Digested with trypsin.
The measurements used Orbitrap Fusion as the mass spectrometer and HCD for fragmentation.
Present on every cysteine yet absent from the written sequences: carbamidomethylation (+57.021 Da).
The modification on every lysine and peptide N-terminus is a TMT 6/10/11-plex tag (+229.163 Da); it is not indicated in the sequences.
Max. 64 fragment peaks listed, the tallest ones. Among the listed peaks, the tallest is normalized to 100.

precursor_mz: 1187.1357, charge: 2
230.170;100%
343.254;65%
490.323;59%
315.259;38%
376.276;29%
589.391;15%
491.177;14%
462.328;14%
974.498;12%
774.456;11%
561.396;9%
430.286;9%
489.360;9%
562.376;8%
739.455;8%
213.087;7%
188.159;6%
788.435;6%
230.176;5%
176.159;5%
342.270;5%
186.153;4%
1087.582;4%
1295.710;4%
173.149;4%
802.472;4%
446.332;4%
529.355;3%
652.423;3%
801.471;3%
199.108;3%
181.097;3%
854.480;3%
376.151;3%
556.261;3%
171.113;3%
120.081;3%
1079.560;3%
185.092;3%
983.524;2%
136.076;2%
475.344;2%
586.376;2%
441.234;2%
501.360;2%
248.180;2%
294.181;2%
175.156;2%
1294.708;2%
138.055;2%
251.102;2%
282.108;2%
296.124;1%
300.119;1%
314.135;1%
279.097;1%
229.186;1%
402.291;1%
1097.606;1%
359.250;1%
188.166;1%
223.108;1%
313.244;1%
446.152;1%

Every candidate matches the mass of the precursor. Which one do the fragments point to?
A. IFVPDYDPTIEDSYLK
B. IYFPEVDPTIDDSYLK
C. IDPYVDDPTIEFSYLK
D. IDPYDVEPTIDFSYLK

A, that is, IFVPDYDPTIEDSYLK.

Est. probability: 99%
Assigned peaks: 120.081: F immonium | 136.076: Y immonium | 171.113: internal PT-CO | 181.097: internal PT-H2O | 185.092: internal PD-CO | 199.108: internal PT | 213.087: internal PD | 223.108: internal SY-CO | 230.170: tag ion | 251.102: internal SY | 279.097: internal DY | 296.124: internal DPT-H2O | 314.135: internal DPT | 315.259: a1 | 343.254: b1 | 359.250: y1-NH3 | 376.151: internal PDY | 376.276: y1 | 441.234: internal PTIE | 462.328: a2 | 489.360: y2 | 490.323: b2 | 491.177: internal PDYD | 556.261: internal PTIED | 561.396: a3 | 589.391: b3 | 652.423: y3 | 739.455: y4 | 801.471: b5 | 854.480: y5 | 983.524: y6 | 1079.560: b7 | 1294.708: y9